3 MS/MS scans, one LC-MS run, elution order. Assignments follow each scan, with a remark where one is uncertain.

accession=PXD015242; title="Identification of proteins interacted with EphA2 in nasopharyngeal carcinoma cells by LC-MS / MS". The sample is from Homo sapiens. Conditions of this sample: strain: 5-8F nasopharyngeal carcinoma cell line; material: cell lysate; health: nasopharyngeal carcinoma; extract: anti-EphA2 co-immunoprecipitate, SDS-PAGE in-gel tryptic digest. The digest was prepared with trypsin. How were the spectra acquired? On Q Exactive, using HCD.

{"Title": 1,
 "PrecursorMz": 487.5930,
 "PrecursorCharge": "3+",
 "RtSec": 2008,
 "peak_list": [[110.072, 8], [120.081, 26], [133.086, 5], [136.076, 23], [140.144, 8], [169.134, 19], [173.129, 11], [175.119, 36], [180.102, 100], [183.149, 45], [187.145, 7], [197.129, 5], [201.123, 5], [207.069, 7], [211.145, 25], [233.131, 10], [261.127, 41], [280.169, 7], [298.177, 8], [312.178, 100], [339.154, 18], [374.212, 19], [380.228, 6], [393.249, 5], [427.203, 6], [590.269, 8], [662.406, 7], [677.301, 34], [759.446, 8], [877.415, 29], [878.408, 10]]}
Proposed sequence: not identified

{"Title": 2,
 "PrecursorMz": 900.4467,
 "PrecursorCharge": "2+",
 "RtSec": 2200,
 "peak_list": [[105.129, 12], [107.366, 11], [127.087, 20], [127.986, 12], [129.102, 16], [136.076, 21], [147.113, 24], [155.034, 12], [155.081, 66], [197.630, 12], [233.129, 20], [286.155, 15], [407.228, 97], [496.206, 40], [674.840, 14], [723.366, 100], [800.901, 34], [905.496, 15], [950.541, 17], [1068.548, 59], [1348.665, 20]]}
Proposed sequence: no reliable match

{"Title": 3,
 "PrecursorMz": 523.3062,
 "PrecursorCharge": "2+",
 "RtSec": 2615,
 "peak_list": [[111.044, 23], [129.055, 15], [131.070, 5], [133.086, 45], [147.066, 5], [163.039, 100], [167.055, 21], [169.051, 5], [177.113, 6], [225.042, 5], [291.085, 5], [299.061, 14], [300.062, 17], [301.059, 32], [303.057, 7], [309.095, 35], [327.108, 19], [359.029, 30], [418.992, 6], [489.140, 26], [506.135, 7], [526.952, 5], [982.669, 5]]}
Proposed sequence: none found